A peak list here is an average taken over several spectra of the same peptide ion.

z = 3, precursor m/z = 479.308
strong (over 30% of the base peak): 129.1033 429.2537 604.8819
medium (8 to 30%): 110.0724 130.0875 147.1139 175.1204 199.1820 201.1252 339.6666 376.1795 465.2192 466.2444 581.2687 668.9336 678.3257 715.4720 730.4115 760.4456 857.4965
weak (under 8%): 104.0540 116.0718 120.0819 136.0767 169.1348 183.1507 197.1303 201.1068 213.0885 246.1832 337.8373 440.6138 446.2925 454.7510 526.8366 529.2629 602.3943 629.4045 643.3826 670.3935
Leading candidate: VKGVLRIPEGLVR, probability 0.90
Modifications: none | Chemical formula: C65H118N20O16 | Protein: Zinc chaperone YeiR (yeiR, P33030) | Position in protein: 268-280 | Taxon: Escherichia coli | Order taken from the database: G3-V4, L5-I7, P8-V12
Fragment annotation: 604.8819 y11(2+) | 175.1204 y1 | 668.9336 y12(2+) | 446.2925 y12(3+) | 670.3935 y6 | 526.8366 y9(2+)

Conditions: The sample originates from Escherichia coli. The method of fragmentation was HCD.